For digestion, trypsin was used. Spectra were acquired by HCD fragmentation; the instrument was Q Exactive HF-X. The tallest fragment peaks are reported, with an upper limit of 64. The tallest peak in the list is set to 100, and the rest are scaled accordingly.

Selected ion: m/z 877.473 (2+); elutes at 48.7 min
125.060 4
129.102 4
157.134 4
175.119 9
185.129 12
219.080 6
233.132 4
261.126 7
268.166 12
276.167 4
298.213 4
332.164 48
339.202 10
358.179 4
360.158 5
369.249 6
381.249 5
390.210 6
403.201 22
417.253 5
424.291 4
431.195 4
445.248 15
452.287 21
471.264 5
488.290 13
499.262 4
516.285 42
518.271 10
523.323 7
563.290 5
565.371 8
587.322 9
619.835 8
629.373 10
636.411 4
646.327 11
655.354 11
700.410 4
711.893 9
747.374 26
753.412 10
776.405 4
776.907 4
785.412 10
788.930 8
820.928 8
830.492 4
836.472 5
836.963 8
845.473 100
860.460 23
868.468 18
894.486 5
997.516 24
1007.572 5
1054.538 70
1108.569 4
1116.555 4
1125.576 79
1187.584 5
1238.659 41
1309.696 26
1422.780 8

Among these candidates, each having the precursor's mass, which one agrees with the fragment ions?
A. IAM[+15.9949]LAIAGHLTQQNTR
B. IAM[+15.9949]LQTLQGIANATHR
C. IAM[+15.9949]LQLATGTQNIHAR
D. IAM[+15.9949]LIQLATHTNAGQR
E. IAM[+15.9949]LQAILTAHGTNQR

Answer: A (IAM[+15.9949]LAIAGHLTQQNTR). Tally of matched b and y ions: 28 for A, 10 for B, 12 for C, 11 for D and 13 for E.

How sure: very strong, 99%
Matched peaks:
- 845.47: prec-CH4SO++
- 1125.58: y10+
- 1054.54: y9+
- 332.16: b3+
- 516.29: b5+
- 1238.66: y11+
- 747.37: y6+
- 1309.70: y12+
- 997.52: y8+
- 860.46: y7+
- 403.20: AM[+15.9949]LA internal
- 452.29: b5-CH4SO+
- 868.47: prec-H2O++
- 445.25: b4+
- 488.29: a5+
- 268.17: b3-CH4SO+
- 185.13: b2+
- 646.33: y5+
- 655.35: y12++
- 753.41: y14-CH4SO++
- 785.41: y14++
- 629.37: b6+
- 518.27: y4+
- 711.89: y13++
- 175.12: y1+
- 619.84: y11++
- 1422.78: y13+
- 565.37: b6-CH4SO+
- 788.93: y15-CH4SO++
- 820.93: y15++
- 261.13: M[+15.9949]L internal
- 390.21: y3+
- 369.25: LAIA internal
- 219.08: AM[+15.9949] internal
- 417.25: a4+
- 563.29: y10++
- 894.49: b9+
- 381.25: b4-CH4SO+
- 1007.57: b10+
- 276.17: y2+
- 157.13: a2+
- 700.41: b7+
- 776.91: y14-H2O++ 13C
- 776.41: y14-H2O++
- 298.21: LAI internal
- 636.41: b7-CH4SO+
- 499.26: y8++
- 830.49: b9-CH4SO+
- 233.13: M[+15.9949]L-CO internal